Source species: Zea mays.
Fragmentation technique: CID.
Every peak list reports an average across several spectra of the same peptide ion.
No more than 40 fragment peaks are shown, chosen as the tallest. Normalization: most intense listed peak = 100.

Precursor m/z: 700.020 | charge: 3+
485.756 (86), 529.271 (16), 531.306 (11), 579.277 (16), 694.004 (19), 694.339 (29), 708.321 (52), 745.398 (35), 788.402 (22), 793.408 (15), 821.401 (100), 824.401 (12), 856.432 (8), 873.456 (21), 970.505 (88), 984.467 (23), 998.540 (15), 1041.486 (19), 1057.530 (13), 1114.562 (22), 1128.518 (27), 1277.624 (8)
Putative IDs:
1. AGHAIEELYGSPQDVEGVVK	0.90
Modified residues: none; Elemental formula: C92H144N24O32; Monoisotopic mass: 2097.0378 Da; Share of listed intensity explained: 93%; Bond coverage: 9 of 19
Peak labels:
mz,ion
485.756,y9(2+)
529.271,y10(2+)
531.306,y5
579.277,b6
694.004,p-18(3+)
694.339,p-17(3+)
708.321,b7
745.398,y7
793.408,a8
821.401,b8
856.432,y8-17
873.456,y8
970.505,y9
984.467,b9
1041.486,b10
1057.530,y10
1114.562,y11
1128.518,b11
1277.624,y12